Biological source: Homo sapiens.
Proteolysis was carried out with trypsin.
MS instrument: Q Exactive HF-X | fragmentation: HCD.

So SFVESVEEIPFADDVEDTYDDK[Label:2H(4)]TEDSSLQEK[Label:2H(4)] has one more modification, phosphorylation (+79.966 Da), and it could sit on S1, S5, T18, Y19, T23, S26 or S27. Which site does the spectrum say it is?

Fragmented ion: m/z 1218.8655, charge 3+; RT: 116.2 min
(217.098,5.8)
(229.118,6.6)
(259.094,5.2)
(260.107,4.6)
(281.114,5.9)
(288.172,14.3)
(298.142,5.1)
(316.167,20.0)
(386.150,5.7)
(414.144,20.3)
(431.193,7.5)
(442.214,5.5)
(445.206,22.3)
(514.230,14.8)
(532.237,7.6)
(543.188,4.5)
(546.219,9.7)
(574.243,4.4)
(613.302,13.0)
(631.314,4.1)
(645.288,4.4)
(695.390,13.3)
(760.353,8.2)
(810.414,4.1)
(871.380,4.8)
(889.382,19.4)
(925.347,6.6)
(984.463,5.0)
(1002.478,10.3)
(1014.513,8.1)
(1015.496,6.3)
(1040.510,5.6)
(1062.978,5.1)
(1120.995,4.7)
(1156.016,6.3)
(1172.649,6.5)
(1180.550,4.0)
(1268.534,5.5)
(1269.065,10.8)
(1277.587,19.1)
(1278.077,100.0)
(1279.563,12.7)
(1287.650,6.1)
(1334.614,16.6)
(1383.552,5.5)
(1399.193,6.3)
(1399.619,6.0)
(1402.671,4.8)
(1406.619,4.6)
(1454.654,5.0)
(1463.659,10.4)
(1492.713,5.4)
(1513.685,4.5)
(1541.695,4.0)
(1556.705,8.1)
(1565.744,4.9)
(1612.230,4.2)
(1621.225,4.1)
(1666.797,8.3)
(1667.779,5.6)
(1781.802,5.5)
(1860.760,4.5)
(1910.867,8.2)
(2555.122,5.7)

Compatible with b3 at 414.144, b4 at 543.188 and y27^2 at 1556.705: S1. Not compatible: S5. Ion evidence (b3 at 414.144, y22^2 at 1278.077 and y23^2 at 1334.614) fits S1, not T18. The site that agrees with b3 at 414.144, y22^2 at 1278.077 and y23^2 at 1334.614 is S1 and not Y19. Modified at S1: S[Phospho]FVESVEEIPFADDVEDTYDDK[Label:2H(4)]TEDSSLQEK[Label:2H(4)].

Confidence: 0.99
Peak identities: 217.098 b2-98; 229.118 int(VE); 259.094 int(EE); 316.167 b3-98; 386.150 a3; 414.144 b3; 431.193 int(PFAD); 445.206 b4-98; 532.237 b5-98; 543.188 b4; 546.219 int(PFADD); 631.314 b6-98; 645.288 int(PFADDV); 695.390 y6; 760.353 b7-98; 810.414 y7; 889.382 b8-98; 1002.478 b9-98; 1040.510 y9; 1062.978 y18^2; 1156.016 y20^2; 1269.065 y22-18^2; 1278.077 y22^2; 1287.650 y11; 1334.614 y23^2; 1402.671 y12; 1454.654 y25-18^2; 1463.659 y25^2; 1556.705 y27^2; 1565.744 y13; 1612.230 y28-18^2; 1621.225 y28^2; 1666.797 y14; 1781.802 y15; 1910.867 y16; 2555.122 y22